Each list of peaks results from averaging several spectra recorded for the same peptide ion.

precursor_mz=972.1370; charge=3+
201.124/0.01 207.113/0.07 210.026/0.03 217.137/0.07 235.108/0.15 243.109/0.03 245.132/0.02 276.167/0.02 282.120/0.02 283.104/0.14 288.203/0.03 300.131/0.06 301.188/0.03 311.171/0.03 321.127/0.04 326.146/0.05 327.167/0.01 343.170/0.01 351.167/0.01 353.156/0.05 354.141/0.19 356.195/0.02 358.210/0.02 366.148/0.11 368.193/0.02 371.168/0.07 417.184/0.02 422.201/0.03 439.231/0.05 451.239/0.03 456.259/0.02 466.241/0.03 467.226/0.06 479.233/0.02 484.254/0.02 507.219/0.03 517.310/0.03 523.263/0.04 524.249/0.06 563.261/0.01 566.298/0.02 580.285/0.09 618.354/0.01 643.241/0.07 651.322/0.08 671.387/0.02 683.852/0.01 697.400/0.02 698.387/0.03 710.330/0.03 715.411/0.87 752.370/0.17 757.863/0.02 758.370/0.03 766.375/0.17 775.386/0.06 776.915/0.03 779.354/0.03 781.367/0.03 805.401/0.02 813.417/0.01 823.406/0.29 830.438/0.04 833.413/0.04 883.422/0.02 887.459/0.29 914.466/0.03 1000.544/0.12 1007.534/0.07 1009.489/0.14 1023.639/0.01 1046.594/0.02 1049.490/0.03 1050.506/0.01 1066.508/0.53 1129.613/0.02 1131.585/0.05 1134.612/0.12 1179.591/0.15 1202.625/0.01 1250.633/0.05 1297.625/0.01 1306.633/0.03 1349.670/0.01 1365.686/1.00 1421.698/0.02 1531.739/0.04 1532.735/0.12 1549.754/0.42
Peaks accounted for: 466.241 y4+ | 523.263 y5+ +G | 580.285 y6+ +G | 651.322 y7+ +A | 752.370 y8+ +T | 823.406 y9+ +A | 1009.489 y10+ +W | 1066.508 y11+ +G | 1179.591 y12+ +L | 1250.633 y13+ +A | 235.108 b2+ +SF | 1549.754 b14+ | 775.386 b14++ | 563.261 y6-NH3+ | 805.401 y9-H2O+ | 1049.490 y11-NH3+ | 1531.739 b14-H2O+ | 1532.735 b14-NH3+ | 766.375 b14-H2O++ | 207.113 a2+ | 201.124 internal VT | 1050.506 y11-NH3+ isotope
Putative peptide: SFN[Deamidated]N[Deamidated]TIVTITDRQGN[Deamidated]ALGWATAGGSGFR
Estimated confidence: 90%
Theoretical neutral mass: 2913.3893 Da; Explained intensity: 37%; Protein match: Small ribosomal subunit protein uS11 (rpsK, P0A7R9); Residues: 26-53; Protein's organism: Escherichia coli; Order taken from the database: S1-F2, N3-G14, S25-R28

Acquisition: Species of origin: Escherichia coli. Spectra were acquired by HCD fragmentation.